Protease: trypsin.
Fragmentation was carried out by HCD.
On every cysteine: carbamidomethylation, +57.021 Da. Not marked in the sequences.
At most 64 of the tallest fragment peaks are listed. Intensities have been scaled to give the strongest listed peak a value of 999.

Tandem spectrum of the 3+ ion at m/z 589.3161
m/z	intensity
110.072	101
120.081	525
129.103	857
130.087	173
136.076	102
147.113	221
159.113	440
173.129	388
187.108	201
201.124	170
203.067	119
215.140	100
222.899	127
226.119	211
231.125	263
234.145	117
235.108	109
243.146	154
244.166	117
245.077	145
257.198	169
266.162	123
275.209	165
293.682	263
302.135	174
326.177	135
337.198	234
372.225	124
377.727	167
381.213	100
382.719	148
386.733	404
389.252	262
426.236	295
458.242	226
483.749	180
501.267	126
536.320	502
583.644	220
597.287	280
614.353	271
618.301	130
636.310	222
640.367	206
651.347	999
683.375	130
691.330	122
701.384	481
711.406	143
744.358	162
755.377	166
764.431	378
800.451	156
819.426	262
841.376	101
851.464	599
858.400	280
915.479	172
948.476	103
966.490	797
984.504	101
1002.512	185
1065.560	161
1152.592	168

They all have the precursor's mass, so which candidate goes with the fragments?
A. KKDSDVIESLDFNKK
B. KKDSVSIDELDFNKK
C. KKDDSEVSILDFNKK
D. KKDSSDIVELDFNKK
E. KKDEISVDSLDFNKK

Option E. b and y ions with a match: 18 for A, 14 for B, 14 for C, 14 for D and 26 for E.

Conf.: firm, 99%
Assigned peaks: y1 at 147.11, y2 at 275.21, y3 at 389.25, y4 at 536.32, y5 at 651.35, y5++ at 326.18, y6 at 764.43, y6++ at 382.72, y7 at 851.46, y7++ at 426.24, y8 at 966.49, y8++ at 483.75, y9 at 1065.56, y10 at 1152.59, y13++ at 755.38, y14++ at 819.43, b2 at 257.20, b2++ at 129.10, b3 at 372.23, b4 at 501.27, b5 at 614.35, b6 at 701.38, b7 at 800.45, b8 at 915.48, b8++ at 458.24, b9 at 1002.51, y1-NH3 at 130.09, y8-H2O at 948.48, b6-H2O at 683.38, b9-H2O at 984.50, prec-NH3+++ at 583.64, internal SV-CO at 159.11, internal IS-CO at 173.13, internal SV at 187.11, internal IS at 201.12, internal DS at 203.07, internal NK at 243.15, internal DE at 245.08, internal SVD at 302.14, F immonium at 120.08